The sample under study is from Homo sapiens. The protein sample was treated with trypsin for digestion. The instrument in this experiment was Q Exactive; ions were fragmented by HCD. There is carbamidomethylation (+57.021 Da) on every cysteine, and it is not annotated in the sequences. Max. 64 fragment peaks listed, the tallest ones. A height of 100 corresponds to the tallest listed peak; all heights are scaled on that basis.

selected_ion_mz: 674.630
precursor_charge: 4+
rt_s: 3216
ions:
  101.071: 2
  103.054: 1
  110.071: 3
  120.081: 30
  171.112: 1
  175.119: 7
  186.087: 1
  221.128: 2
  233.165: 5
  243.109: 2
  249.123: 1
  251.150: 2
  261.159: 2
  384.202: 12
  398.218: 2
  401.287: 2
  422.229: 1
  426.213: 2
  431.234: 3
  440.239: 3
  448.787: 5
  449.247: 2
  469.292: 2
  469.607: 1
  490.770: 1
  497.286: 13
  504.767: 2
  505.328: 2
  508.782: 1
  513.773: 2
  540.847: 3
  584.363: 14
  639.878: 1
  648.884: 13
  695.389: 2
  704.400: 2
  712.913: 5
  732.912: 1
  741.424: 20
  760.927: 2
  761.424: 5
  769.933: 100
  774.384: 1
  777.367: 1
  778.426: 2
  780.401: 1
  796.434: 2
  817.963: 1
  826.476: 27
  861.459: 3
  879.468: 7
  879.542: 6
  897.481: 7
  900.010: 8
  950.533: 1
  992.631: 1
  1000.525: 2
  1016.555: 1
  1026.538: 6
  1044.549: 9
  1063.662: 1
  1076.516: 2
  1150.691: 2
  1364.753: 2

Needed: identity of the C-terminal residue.
Arginine (R).

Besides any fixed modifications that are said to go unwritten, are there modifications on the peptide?
Nope.

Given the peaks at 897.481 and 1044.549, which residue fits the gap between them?
The interval measures 147.068 and matches phenylalanine (F), residue mass 147.068.

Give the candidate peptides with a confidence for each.
VFHLPTTTFIGGQESALPLREIIR
Certainty: 99%
Other possibilities: nothing close

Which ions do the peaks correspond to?
immonium Q	101.071
immonium H	110.071
immonium F	120.081
internal IG	171.112
y1	175.119
internal GQ	186.087
internal TF-CO	221.128
internal FI-CO	233.165
internal GGQ	243.109
internal TF	249.123
internal HL	251.150
internal FI	261.159
b3	384.202
internal FHL	398.218
y3	401.287
b8-H2O^2	440.239
y7^2	448.787
b8^2	449.247
a4	469.292
b4	497.286
y8^2	505.328
b9-H2O^2	513.773
y9^2	540.847
y10^2	584.363
y11-H2O^2	639.878
y11^2	648.884
b6	695.389
y12-NH3^2	704.400
y12^2	712.913
y13-NH3^2	732.912
y13^2	741.424
y14-H2O^2	760.927
y14-NH3^2	761.424
y14^2	769.933
b7-H2O	778.426
b7	796.434
y15-NH3^2	817.963
y15^2	826.476
b8-H2O	879.468
y7-NH3	879.542
b8	897.481
y16^2	900.010
y17^2	950.533
y8-NH3	992.631
a9	1016.555
b9-H2O	1026.538
b9	1044.549
y9-NH3	1063.662
y10-NH3	1150.691

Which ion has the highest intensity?
The peak at m/z 769.933 is y14^2: the last 14 residues (GGQESALPLREIIR), charge 2+.

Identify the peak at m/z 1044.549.
Ion b9 is the peak at m/z 1044.549: the first 9 residues (VFHLPTTTF), charge 1+.

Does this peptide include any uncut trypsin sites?
1 missed: after R20.